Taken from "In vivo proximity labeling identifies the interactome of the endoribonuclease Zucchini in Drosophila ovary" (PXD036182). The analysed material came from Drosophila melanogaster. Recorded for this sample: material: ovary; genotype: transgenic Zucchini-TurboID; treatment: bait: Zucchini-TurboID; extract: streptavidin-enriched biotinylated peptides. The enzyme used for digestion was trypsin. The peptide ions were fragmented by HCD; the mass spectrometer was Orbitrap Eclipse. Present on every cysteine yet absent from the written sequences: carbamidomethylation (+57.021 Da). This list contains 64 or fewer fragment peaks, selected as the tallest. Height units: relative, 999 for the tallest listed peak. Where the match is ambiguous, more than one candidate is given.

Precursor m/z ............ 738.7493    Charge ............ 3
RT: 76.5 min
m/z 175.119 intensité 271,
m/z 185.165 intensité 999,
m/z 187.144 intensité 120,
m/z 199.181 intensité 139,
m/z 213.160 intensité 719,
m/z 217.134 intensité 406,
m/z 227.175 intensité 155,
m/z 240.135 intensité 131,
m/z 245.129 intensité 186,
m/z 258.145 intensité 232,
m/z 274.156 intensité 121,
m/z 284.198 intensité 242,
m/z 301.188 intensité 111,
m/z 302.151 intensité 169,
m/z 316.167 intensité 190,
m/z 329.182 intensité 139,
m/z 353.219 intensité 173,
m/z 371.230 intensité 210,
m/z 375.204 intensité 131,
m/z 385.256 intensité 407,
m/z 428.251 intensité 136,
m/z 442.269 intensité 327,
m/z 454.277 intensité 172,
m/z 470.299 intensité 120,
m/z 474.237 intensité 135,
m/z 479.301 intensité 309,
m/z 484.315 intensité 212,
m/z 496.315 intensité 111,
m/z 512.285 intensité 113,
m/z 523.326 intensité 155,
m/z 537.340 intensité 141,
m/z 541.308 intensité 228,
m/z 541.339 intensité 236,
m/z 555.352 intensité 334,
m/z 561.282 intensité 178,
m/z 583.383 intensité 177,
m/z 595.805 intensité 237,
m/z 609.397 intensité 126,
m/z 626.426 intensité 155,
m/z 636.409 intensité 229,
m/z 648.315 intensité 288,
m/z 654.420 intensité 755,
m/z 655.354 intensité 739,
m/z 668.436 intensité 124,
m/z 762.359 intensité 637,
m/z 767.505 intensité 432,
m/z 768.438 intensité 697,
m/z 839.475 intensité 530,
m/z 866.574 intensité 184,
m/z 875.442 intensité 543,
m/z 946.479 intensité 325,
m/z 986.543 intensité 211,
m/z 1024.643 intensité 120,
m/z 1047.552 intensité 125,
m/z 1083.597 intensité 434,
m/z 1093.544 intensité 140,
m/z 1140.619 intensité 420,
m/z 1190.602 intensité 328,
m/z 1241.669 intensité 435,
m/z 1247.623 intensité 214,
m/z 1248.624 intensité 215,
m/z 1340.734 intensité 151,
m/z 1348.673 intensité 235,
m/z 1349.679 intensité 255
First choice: VLASGLLLVTGPFALNSCP(+15.99)LR
Confidence in the match: 0.65
Could also be: nothing close
Peak identities:
  175.12 y(1)
  561.28 y(4)
  648.32 y(5)
  762.36 y(6)
  875.44 y(7)
  946.48 y(8)
  1093.54 y(9)
  1190.60 y(10)
  595.81 y(10)²⁺
  1247.62 y(11)
  1348.67 y(12)
  213.16 b(2)
  284.20 b(3)
  371.23 b(4)
  428.25 b(5)
  541.34 b(6)
  654.42 b(7)
  767.51 b(8)
  866.57 b(9)
  1024.64 b(11)
  353.22 b(4)-H2O
  523.33 b(6)-H2O
  636.41 b(7)-H2O
  185.17 a(2)
  626.43 a(7)
  199.18 internal-LL-CO
  217.13 internal-PF-CO
  227.18 internal-LL
  240.14 internal-SGL-H2O
  245.13 internal-PF
  258.15 internal-SGL
  302.15 internal-GPF
  316.17 internal-PFA
  329.18 internal-LASG
  1248.62 y(11) isotope
  1349.68 y(12) isotope